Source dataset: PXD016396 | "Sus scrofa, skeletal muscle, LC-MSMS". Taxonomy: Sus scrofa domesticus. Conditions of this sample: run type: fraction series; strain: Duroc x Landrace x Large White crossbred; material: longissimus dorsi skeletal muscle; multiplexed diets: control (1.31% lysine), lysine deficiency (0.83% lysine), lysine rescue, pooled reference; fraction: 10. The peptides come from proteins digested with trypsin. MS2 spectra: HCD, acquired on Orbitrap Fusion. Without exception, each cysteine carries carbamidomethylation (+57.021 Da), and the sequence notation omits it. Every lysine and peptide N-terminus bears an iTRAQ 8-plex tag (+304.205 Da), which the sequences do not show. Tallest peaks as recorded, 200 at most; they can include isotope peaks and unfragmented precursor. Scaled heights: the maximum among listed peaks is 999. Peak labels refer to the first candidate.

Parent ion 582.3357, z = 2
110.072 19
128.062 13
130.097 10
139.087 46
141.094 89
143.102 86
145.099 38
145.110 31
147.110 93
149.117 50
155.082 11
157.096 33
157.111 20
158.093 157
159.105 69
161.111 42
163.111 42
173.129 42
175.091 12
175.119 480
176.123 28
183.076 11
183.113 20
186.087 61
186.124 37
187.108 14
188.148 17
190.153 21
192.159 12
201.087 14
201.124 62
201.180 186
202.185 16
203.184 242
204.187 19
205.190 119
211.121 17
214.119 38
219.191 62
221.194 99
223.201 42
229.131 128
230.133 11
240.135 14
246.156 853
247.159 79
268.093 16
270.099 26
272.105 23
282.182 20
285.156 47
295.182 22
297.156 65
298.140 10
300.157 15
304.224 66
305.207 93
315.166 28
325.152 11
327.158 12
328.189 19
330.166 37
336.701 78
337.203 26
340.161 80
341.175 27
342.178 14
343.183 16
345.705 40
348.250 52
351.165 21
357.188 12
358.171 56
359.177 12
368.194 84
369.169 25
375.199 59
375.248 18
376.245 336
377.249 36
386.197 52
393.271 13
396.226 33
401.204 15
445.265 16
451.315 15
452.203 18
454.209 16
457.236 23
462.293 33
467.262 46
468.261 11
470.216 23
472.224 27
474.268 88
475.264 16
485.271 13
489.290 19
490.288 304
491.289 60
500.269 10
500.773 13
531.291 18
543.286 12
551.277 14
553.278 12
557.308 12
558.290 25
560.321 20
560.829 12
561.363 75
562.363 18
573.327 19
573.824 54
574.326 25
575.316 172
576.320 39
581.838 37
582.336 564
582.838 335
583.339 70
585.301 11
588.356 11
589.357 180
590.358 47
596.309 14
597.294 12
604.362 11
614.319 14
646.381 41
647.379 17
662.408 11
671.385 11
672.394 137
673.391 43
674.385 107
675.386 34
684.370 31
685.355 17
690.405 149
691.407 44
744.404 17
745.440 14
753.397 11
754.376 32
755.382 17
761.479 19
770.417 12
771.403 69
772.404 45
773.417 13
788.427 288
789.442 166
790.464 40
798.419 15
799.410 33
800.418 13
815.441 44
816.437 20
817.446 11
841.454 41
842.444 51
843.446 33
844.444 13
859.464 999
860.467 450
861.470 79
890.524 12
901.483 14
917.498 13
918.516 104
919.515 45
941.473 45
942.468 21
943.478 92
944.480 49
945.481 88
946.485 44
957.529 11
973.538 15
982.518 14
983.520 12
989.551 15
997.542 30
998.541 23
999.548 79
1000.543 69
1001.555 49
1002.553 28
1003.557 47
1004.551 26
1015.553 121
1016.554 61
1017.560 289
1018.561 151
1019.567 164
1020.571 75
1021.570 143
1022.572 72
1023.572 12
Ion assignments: y1-17 at 158.093, internal VT-28 at 173.129, y1 at 175.119, y1 13C at 176.123, internal EA-18 at 183.076, internal VT-18 at 183.113, internal NV-28 at 186.124, internal EA at 201.087, internal VT at 201.124, internal NV at 214.119, y2-17 at 229.131, y2-17 13C at 230.133, y2 at 246.156, y2 13C at 247.159, internal NVT-18 at 297.156, internal VEA at 300.157, internal NVT at 315.166, internal TVE at 330.166, y3-18 at 357.188, y3-17 at 358.171, y3-17 13C at 359.177, y3 at 375.199, internal TVEA at 401.204, y4-17 at 457.236, y4 at 474.268, b2 at 490.288, b2 13C at 491.289, y5-18 at 557.308, y5-17 at 558.290, a3 at 561.363, a3 13C at 562.363, precursor-17^2 at 573.824, precursor-17^2 13C at 574.326, y5 at 575.316, y5 13C at 576.320, precursor^2 at 582.336, precursor^2 13C at 582.838, precursor^2 13C2 at 583.339, b3 at 589.357, b3 13C at 590.358, b4-18 at 672.394, b4-18 13C at 673.391, y6 at 674.385, y6 13C at 675.386, b4 at 690.405, b4 13C at 691.407, y7-18 at 770.417, y7-17 at 771.403, y7-17 13C at 772.404, y7 at 788.427, a6 at 890.524, b6 at 918.516, b6 13C at 919.515, b7 at 989.551
Call: ANVTVEAR
Conf.: 99%
PTMs: only the fixed ones; Theoretical neutral mass: 1162.6613 Da; Error: -3.8 ppm; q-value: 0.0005; Measured neutral mass: 1162.657 Da; Order taken from the database: none